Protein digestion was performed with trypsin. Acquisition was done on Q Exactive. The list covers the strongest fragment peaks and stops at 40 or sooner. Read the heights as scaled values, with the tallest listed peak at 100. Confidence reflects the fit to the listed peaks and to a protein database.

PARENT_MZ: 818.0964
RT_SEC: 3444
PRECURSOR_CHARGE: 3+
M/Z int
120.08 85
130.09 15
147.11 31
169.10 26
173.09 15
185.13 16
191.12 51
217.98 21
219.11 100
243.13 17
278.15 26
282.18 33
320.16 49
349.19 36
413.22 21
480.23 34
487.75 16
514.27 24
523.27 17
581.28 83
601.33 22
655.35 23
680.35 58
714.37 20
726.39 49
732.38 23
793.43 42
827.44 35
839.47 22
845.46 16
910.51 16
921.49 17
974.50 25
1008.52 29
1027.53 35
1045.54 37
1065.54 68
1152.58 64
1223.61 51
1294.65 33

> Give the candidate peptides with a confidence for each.
FATPALMLEALAASGSQLVTMAMK (very high)

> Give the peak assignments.
147.11: y1 +K | 278.15: y2 +M | 349.19: y3 +A | 480.23: y4 +M | 581.28: y5 +T | 680.35: y6 +V | 793.43: y7 +L | 921.49: y8 +Q | 1008.52: y9 +S | 1065.54: y10 +G | 1152.58: y11 +S | 1223.61: y12 +A | 1294.65: y13 +A | 219.11: b2 +FA | 320.16: b3 +T | 601.33: b6 +PAL | 732.38: b7 +M | 845.46: b8 +L | 974.50: b9 +E | 1045.54: b10 +A | 130.09: y1-NH3 | 714.37: b7-H2O | 1027.53: b10-H2O | 191.12: a2 | 169.10: internal PA | 173.09: internal AT | 185.13: internal AL | 243.13: internal LE | 282.18: internal PAL | 413.22: internal PALM | 655.35: internal PALMLE | 120.08: imm(F)